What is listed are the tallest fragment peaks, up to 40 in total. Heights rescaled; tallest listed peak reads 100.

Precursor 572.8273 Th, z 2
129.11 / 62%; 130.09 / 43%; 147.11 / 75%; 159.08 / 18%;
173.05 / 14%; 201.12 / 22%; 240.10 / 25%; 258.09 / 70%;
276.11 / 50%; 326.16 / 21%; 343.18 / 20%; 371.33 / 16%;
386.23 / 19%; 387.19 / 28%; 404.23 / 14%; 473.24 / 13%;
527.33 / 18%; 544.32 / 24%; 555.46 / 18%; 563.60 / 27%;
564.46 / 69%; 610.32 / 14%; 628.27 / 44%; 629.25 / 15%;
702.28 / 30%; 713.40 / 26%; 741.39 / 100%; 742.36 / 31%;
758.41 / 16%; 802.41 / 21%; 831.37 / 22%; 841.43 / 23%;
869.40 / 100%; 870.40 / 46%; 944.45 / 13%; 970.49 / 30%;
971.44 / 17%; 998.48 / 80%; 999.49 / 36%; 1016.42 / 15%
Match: WRALTLQEK (confidence 99%)
Molecular formula: C52H85N15O14; Calculated mass: 1143.6400 Da; Matched intensity: 71%; Bond coverage: 6 of 8; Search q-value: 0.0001; Neutral mass: 1143.640 Da; Order not fixed by the main ion series: W1-R2, A3-L4
What each peak is:
  129.11 y1-H2O
  147.11 y1
  258.09 y2-H2O
  276.11 y2
  326.16 b2-NH3
  343.18 b2
  371.33 b6^2+
  386.23 a3
  387.19 y3-NH3
  404.23 y3
  527.33 b4
  563.60 precursor-H2O^2+
  610.32 b5-H2O
  628.27 b5
  629.25 b5 iso1
  713.40 y6-H2O or a6
  741.39 b6
  742.36 b6 iso1
  802.41 y7
  841.43 a7
  869.40 b7
  870.40 b7 iso1
  998.48 b8
  999.49 b8 iso1

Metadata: The protein sample was treated with trypsin for digestion. Measured on Orbitrap Fusion (HCD). Fragment tolerance: 0.5 m/z.